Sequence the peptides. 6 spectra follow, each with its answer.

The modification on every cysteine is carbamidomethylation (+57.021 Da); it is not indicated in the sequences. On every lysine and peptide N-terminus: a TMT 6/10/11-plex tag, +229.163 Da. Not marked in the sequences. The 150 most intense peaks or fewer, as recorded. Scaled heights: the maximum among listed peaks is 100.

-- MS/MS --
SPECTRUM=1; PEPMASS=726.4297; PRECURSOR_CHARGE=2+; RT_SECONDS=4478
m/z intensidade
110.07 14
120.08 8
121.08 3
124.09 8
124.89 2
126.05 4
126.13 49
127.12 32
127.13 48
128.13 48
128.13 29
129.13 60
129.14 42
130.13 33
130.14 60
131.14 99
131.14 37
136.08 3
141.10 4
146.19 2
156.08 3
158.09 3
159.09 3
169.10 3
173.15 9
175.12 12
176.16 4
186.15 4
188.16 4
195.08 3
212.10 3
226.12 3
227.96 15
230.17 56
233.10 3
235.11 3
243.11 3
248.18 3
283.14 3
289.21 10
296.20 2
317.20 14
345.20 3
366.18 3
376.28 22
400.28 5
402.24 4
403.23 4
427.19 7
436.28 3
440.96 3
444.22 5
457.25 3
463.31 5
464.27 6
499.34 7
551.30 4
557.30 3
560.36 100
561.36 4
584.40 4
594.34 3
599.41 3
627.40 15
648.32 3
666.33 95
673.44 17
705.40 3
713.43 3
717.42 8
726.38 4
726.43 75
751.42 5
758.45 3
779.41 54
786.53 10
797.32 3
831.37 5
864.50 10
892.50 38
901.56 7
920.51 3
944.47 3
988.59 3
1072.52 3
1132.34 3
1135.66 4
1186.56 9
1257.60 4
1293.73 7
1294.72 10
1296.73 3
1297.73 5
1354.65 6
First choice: SFSDLLPSK (99%)
PTMs: only the fixed ones; Bonds covered: 8 of 8; Protein: Tripeptidyl-peptidase 2 (TppII, Q9V6K1); Location: 209-217; Organism: Drosophila melanogaster; Neutral mass: 1450.845 Da
Peak identities: 376.28 y1+ | 463.31 y2+ | 560.36 y3+ | 673.44 y4+ | 786.53 y5+ | 901.56 y6+ | 988.59 y7+ | 1135.66 y8+ | 317.20 b1+ | 464.27 b2+ | 551.30 b3+ | 666.33 b4+ | 779.41 b5+ | 892.50 b6+ | 648.32 b4-H2O+ | 289.21 a1+ | 436.28 a2+ | 751.42 a5+ | 864.50 a6+ | 717.42 p-H2O++ | 726.43 p++ | 235.11 internal FS | 120.08 imm(F) | 230.17 tag ion | 126.13 tag reporter | 127.12 tag reporter | 127.13 tag reporter | 128.13 tag reporter | 128.13 tag reporter | 129.13 tag reporter | 129.14 tag reporter | 130.13 tag reporter | 130.14 tag reporter | 131.14 tag reporter | 131.14 tag reporter | 561.36 y3+ M+1

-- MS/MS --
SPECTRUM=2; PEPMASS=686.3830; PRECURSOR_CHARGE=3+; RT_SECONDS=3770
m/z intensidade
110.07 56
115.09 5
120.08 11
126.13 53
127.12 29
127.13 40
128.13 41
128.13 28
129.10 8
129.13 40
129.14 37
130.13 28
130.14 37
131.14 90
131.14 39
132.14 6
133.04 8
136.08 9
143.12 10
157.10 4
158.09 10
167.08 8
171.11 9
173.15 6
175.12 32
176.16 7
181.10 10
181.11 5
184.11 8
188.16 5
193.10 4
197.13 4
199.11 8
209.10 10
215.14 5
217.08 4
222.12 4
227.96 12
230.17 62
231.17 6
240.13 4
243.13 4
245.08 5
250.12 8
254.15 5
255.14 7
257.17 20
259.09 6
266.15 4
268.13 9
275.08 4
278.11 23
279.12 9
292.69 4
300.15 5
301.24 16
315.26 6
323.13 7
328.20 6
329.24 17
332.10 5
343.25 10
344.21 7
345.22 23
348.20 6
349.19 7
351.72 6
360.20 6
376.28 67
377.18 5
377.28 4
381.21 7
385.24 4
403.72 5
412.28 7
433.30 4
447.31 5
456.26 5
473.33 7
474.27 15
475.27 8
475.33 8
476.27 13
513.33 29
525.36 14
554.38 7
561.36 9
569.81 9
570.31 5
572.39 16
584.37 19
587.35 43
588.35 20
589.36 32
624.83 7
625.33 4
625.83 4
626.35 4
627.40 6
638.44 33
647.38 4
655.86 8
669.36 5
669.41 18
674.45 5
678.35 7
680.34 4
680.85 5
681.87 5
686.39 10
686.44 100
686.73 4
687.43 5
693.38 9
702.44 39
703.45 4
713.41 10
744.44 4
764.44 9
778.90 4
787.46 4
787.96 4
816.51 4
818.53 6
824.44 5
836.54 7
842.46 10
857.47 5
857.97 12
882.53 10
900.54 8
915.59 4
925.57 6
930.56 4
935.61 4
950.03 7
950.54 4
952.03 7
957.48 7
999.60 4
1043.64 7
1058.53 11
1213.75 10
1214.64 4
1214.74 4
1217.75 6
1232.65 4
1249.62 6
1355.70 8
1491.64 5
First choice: VM[+15.9949]ILPTVTDEEAHK (99%)
PTMs: oxidation on M2; Bonds covered: 12 of 13; Protein: 1-Cys peroxiredoxin (Prx6b, Q9GPQ1); Location: 183-196; Organism: Drosophila melanogaster; Neutral mass: 2056.127 Da
Peak identities: 376.28 y1+ | 513.33 y2+ | 257.17 y2++ | 584.37 y3+ | 292.69 y3++ | 713.41 y4+ | 842.46 y5+ | 957.48 y6+ | 1058.53 y7+ | 1355.70 y10+ | 678.35 y10++ | 329.24 b1+ | 476.27 b2+ | 589.36 b3+ | 702.44 b4+ | 900.54 b6+ | 999.60 b7+ | 348.20 y4-H2O++ | 824.44 y5-H2O+ | 412.28 b2-CH4SO+ | 525.36 b3-CH4SO+ | 638.44 b4-CH4SO+ | 836.54 b6-CH4SO+ | 882.53 b6-H2O+ | 935.61 b7-CH4SO+ | 301.24 a1+ | 561.36 a3+ | 674.45 a4+ | 110.07 imm(H) | 230.17 tag ion | 126.13 tag reporter | 127.12 tag reporter | 127.13 tag reporter | 128.13 tag reporter | 128.13 tag reporter | 129.13 tag reporter | 129.14 tag reporter | 130.13 tag reporter | 130.14 tag reporter | 131.14 tag reporter | 131.14 tag reporter | 132.14 tag reporter M+1 | 231.17 tag ion M+1 | 377.28 y1+ M+1 | 703.45 b4+ M+1

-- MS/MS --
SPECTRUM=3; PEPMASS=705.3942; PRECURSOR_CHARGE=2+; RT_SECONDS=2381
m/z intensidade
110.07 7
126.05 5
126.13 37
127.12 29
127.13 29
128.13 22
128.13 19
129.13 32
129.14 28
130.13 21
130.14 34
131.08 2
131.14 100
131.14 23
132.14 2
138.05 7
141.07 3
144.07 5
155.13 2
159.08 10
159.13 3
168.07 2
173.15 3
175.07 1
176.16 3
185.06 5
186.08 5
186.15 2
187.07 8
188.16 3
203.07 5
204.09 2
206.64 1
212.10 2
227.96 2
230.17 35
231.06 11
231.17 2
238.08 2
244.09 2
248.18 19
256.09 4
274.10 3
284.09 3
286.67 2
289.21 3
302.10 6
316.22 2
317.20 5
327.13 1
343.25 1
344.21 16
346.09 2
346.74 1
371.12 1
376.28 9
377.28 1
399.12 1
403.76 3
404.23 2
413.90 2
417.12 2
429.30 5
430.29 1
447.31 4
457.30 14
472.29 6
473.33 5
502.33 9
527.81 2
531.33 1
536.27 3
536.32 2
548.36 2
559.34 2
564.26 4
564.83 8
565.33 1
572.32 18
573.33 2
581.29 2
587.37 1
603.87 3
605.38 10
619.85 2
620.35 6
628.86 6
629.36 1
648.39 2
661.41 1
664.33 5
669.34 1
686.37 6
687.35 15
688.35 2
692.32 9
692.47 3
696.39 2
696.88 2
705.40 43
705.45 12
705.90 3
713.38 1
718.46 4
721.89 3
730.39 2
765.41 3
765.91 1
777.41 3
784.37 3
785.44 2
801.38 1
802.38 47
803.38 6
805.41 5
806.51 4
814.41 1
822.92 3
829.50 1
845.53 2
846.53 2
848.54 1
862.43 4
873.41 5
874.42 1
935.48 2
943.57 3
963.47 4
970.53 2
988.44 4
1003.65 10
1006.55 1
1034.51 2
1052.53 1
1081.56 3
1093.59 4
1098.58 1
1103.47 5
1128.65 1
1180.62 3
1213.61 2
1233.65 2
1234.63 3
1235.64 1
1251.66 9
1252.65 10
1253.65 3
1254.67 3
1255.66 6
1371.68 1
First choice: SSCQLGTAK (99%)
PTMs: only the fixed ones; Bonds covered: 8 of 8; Protein: TIP41-like protein (Dmel\CG9578, Q9W5W6); Location: 35-43; Organism: Drosophila melanogaster; Neutral mass: 1408.774 Da
Peak identities: 376.28 y1+ | 447.31 y2+ | 548.36 y3+ | 605.38 y4+ | 718.46 y5+ | 846.53 y6+ | 1006.55 y7+ | 1093.59 y8+ | 317.20 b1+ | 404.23 b2+ | 564.26 b3+ | 692.32 b4+ | 805.41 b5+ | 862.43 b6+ | 963.47 b7+ | 1034.51 b8+ | 429.30 y2-H2O+ | 430.29 y2-NH3+ | 531.33 y3-NH3+ | 587.37 y4-H2O+ | 829.50 y6-NH3+ | 289.21 a1+ | 536.27 a3+ | 664.33 a4+ | 777.41 a5+ | 935.48 a7+ | 696.39 p-H2O++ | 696.88 p-NH3++ | 705.40 p++ | 230.17 tag ion | 126.13 tag reporter | 127.12 tag reporter | 127.13 tag reporter | 128.13 tag reporter | 128.13 tag reporter | 129.13 tag reporter | 129.14 tag reporter | 130.13 tag reporter | 130.14 tag reporter | 131.14 tag reporter | 131.14 tag reporter | 132.14 tag reporter M+1 | 231.17 tag ion M+1 | 377.28 y1+ M+1 | 705.90 p++ M+1

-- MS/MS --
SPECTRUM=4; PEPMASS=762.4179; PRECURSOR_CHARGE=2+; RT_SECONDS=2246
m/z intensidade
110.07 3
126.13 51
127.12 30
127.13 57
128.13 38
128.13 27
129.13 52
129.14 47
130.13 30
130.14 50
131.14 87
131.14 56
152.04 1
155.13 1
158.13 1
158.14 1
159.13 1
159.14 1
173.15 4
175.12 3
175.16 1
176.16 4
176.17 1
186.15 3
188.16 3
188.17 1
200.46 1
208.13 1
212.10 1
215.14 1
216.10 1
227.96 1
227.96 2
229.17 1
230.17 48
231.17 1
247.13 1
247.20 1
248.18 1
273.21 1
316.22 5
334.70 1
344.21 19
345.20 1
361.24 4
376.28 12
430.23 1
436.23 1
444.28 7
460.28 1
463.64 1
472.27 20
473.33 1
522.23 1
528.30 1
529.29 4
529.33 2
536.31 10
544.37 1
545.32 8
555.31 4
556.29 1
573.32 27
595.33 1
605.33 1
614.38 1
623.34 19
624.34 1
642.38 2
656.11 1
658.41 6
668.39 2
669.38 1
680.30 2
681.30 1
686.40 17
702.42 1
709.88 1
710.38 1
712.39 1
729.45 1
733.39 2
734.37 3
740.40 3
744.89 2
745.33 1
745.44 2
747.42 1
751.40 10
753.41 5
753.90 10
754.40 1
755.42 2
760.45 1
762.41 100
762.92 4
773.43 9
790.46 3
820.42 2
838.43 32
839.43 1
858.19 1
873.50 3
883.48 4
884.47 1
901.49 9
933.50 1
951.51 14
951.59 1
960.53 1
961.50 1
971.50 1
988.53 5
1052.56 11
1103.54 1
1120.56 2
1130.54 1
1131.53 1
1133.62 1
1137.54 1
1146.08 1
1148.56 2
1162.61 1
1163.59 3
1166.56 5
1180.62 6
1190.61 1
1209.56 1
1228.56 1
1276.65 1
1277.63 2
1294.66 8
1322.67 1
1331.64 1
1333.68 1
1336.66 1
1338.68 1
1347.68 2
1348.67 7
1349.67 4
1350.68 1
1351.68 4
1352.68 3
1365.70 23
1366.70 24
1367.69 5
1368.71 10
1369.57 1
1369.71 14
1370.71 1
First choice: NQTISQSCK (99%)
PTMs: only the fixed ones; Bonds covered: 8 of 8; Protein: Eukaryotic translation initiation factor 5 (eIF5, Q9VXK6); Location: 116-124; Organism: Drosophila melanogaster; Neutral mass: 1522.821 Da
Peak identities: 376.28 y1+ | 536.31 y2+ | 623.34 y3+ | 751.40 y4+ | 838.43 y5+ | 951.51 y6+ | 1052.56 y7+ | 1180.62 y8+ | 344.21 b1+ | 472.27 b2+ | 573.32 b3+ | 686.40 b4+ | 773.43 b5+ | 901.49 b6+ | 988.53 b7+ | 1148.56 b8+ | 605.33 y3-H2O+ | 733.39 y4-H2O+ | 734.37 y4-NH3+ | 820.42 y5-H2O+ | 933.50 y6-H2O+ | 1162.61 y8-H2O+ | 1163.59 y8-NH3+ | 555.31 b3-H2O+ | 556.29 b3-NH3+ | 668.39 b4-H2O+ | 669.38 b4-NH3+ | 755.42 b5-H2O+ | 883.48 b6-H2O+ | 884.47 b6-NH3+ | 971.50 b7-NH3+ | 1130.54 b8-H2O+ | 1131.53 b8-NH3+ | 316.22 a1+ | 444.28 a2+ | 545.32 a3+ | 658.41 a4+ | 745.44 a5+ | 873.50 a6+ | 960.53 a7+ | 1120.56 a8+ | 753.41 p-H2O++ | 753.90 p-NH3++ | 762.41 p++ | 215.14 internal TI | 216.10 internal SQ | 430.23 internal QTIS | 230.17 tag ion | 126.13 tag reporter | 127.12 tag reporter | 127.13 tag reporter | 128.13 tag reporter | 128.13 tag reporter | 129.13 tag reporter | 129.14 tag reporter | 130.13 tag reporter | 130.14 tag reporter | 131.14 tag reporter | 131.14 tag reporter | 231.17 tag ion M+1 | 624.34 y3+ M+1 | 754.40 p-NH3++ M+1 | 762.92 p++ M+1 | 839.43 y5+ M+1

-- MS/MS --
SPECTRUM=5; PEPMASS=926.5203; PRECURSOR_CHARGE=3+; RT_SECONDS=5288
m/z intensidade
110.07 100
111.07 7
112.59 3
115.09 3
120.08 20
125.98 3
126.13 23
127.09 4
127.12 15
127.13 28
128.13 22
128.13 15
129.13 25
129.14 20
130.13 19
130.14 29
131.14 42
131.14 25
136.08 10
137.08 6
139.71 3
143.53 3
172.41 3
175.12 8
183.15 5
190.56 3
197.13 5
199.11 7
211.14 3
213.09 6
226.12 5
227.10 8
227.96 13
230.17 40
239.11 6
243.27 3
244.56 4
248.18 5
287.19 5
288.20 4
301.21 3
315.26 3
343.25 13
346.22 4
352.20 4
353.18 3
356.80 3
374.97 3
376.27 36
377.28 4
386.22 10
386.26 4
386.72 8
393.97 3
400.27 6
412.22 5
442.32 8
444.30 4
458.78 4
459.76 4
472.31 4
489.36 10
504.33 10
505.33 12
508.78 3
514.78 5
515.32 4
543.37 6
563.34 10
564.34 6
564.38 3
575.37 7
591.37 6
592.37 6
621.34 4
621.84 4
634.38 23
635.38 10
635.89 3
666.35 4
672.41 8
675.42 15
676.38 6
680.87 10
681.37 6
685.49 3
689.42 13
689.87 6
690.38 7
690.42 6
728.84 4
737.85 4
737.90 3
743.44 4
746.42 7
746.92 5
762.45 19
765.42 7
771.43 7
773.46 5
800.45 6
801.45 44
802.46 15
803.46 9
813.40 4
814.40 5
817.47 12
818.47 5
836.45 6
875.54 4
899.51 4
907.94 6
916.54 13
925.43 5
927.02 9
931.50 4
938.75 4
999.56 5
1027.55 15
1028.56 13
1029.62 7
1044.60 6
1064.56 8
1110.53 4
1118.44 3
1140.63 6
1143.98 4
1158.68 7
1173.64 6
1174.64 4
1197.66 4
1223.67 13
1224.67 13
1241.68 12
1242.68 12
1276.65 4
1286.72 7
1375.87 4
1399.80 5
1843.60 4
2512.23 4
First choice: LVTEEPELTHLLEQVQNAQK (99%)
PTMs: only the fixed ones; Bonds covered: 18 of 19; Protein: Signal transducer and transcription activator (Stat92E, Q24151); Location: 316-335; Organism: Drosophila melanogaster; Neutral mass: 2776.539 Da
Peak identities: 376.27 y1+ | 504.33 y2+ | 575.37 y3+ | 689.42 y4+ | 817.47 y5+ | 916.54 y6+ | 458.78 y6++ | 1044.60 y7+ | 1173.64 y8+ | 1286.72 y9+ | 1399.80 y10+ | 343.25 b1+ | 442.32 b2+ | 543.37 b3+ | 672.41 b4+ | 801.45 b5+ | 1027.55 b7+ | 1140.63 b8+ | 1241.68 b9+ | 689.87 b10++ | 746.42 b11++ | 931.50 b14++ | 800.45 y5-NH3+ | 899.51 y6-NH3+ | 1223.67 b9-H2O+ | 680.87 b10-H2O++ | 315.26 a1+ | 773.46 a5+ | 999.56 a7+ | 199.11 internal EP-CO | 227.10 internal EP | 239.11 internal TH | 352.20 internal LTH | 110.07 imm(H) | 230.17 tag ion | 126.13 tag reporter | 127.12 tag reporter | 127.13 tag reporter | 128.13 tag reporter | 128.13 tag reporter | 129.13 tag reporter | 129.14 tag reporter | 130.13 tag reporter | 130.14 tag reporter | 131.14 tag reporter | 131.14 tag reporter | 111.07 imm(H) M+1 | 377.28 y1+ M+1 | 681.37 b10-H2O++ M+1 | 690.38 b10++ M+1 | 690.42 y4+ M+1 | 746.92 b11++ M+1 | 802.46 b5+ M+1 | 803.46 b5+ M+2 | 818.47 y5+ M+1 | 1028.56 b7+ M+1 | 1174.64 y8+ M+1 | 1224.67 b9-H2O+ M+1 | 1242.68 b9+ M+1

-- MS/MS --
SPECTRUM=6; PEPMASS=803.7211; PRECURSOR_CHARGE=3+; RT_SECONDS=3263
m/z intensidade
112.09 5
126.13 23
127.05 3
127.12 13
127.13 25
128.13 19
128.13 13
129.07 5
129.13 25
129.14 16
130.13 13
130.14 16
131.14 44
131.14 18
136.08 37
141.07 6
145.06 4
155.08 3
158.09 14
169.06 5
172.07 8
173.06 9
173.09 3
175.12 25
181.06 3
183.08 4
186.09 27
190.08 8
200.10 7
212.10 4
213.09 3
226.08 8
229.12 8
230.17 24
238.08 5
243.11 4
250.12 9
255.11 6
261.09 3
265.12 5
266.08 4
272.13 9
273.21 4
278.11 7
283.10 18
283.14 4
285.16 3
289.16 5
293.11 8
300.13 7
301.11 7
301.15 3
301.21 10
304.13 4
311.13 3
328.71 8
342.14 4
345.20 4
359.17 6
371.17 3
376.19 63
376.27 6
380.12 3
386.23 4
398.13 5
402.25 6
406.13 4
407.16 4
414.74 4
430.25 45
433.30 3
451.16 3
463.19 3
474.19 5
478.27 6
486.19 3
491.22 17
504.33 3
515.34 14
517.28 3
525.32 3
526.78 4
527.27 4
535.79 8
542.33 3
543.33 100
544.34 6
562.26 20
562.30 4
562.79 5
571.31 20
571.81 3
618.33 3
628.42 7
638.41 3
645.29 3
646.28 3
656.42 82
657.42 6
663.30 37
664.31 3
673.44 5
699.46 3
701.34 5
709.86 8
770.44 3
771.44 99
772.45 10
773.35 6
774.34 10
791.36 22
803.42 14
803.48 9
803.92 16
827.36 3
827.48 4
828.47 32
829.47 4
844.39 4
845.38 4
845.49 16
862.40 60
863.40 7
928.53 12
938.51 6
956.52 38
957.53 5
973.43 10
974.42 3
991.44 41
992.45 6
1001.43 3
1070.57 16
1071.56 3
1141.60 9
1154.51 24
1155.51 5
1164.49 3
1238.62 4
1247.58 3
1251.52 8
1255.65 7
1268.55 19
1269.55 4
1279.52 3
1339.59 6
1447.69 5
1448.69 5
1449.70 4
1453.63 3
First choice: AELLDGQNANYEAQTADSNR (99%)
PTMs: only the fixed ones; Bonds covered: 19 of 19; Protein: non-specific serine/threonine protein kinase (sti, M9PI41); Location: 1156-1175; Organism: Drosophila melanogaster; Neutral mass: 2408.141 Da
Peak identities: 175.12 y1+ | 289.16 y2+ | 376.19 y3+ | 491.22 y4+ | 562.26 y5+ | 663.30 y6+ | 791.36 y7+ | 862.40 y8+ | 991.44 y9+ | 1154.51 y10+ | 1268.55 y11+ | 1339.59 y12+ | 1453.63 y13+ | 301.21 b1+ | 430.25 b2+ | 543.33 b3+ | 656.42 b4+ | 771.44 b5+ | 828.47 b6+ | 956.52 b7+ | 1070.57 b8+ | 1141.60 b9+ | 1255.65 b10+ | 158.09 y1-NH3+ | 272.13 y2-NH3+ | 359.17 y3-NH3+ | 474.19 y4-NH3+ | 645.29 y6-H2O+ | 646.28 y6-NH3+ | 773.35 y7-H2O+ | 774.34 y7-NH3+ | 844.39 y8-H2O+ | 845.38 y8-NH3+ | 973.43 y9-H2O+ | 974.42 y9-NH3+ | 1251.52 y11-NH3+ | 525.32 b3-H2O+ | 638.41 b4-H2O+ | 938.51 b7-H2O+ | 1238.62 b10-NH3+ | 273.21 a1+ | 402.25 a2+ | 515.34 a3+ | 628.42 a4+ | 928.53 a7+ | 145.06 internal DG-CO | 155.08 internal TA-H2O | 173.06 internal DG | 173.09 internal TA | 186.09 internal GQ | 200.10 internal AQ | 229.12 internal LD | 243.11 internal QN | 250.12 internal NY-CO | 265.12 internal YE-CO | 278.11 internal NY | 283.14 internal AQT-H2O | 293.11 internal YE | 300.13 internal GQN | 301.11 internal DGQ | 301.15 internal AQT | 371.17 internal GQNA | 407.16 internal NYE | 463.19 internal NANY | 112.09 imm(R-NH3) | 136.08 imm(Y) | 230.17 tag ion | 126.13 tag reporter | 127.12 tag reporter | 127.13 tag reporter | 128.13 tag reporter | 128.13 tag reporter | 129.13 tag reporter | 129.14 tag reporter | 130.13 tag reporter | 130.14 tag reporter | 131.14 tag reporter | 131.14 tag reporter | 544.34 b3+ M+1 | 657.42 b4+ M+1 | 664.31 y6+ M+1 | 772.45 b5+ M+1 | 829.47 b6+ M+1 | 863.40 y8+ M+1 | 957.53 b7+ M+1 | 992.45 y9+ M+1 | 1155.51 y10+ M+1 | 1269.55 y11+ M+1

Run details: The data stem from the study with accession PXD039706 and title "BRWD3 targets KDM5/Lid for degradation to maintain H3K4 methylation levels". Organism of origin: Drosophila melanogaster. Sample details: material: embryos; time: 18-24 h after egg laying; extract: anti-HA immunoprecipitation; mixed conditions: BRWD3-HA IP and Oregon-R control IP, 3 replicates each. Digestion: trypsin. Run on Orbitrap Fusion, fragmented with HCD.